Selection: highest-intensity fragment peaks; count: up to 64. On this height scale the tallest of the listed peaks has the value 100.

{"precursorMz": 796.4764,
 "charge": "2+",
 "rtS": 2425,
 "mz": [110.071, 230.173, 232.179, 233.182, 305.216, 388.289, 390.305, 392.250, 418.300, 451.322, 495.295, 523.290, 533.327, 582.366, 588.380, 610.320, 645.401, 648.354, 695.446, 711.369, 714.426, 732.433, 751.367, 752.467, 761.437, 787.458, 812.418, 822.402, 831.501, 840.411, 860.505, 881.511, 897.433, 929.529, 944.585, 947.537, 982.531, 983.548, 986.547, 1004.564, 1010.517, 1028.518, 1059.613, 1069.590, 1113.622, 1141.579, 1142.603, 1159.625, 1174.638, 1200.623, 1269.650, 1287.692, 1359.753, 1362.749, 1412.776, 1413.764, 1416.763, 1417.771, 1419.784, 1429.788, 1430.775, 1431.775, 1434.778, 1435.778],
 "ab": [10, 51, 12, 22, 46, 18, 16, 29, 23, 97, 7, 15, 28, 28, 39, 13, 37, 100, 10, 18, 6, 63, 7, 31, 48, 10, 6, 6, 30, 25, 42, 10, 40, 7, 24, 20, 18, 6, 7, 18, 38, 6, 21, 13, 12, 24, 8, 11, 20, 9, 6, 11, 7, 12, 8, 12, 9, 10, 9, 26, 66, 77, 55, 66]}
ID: [+304.2071]-IDDIVSGHK[+304.2071]
Conf.: probable
Modified residues: a TMTpro tag on the N-terminus and a TMTpro tag on K9 | Chemical formula: C58[13C]14H120N14[15N]4O21 | Intensity explained: 45% | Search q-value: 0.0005 | Precursor neutral mass: 1590.938 Da
Assignments: 648.354 -> b3 | 451.322 -> y1 | 732.433 -> y4 | 761.437 -> b4 | 305.216 -> cleaved tag | 860.505 -> b5 | 588.380 -> y2 | 645.401 -> y3 | 831.501 -> y5 | 533.327 -> b2 | 944.585 -> y6 | 418.300 -> b1 | 1059.613 -> y7 | 947.537 -> b6 | 1174.638 -> y8 | 1004.564 -> b7 | 390.305 -> a1 | 110.071 -> Imm-H | 787.458 -> parent-18(2+) | 929.529 -> b6-18 | 986.547 -> b7-18 | 714.426 -> y4-18

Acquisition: The sample analysed here came from Homo sapiens. The proteins underwent trypsin digestion. Precursor fragmentation: HCD.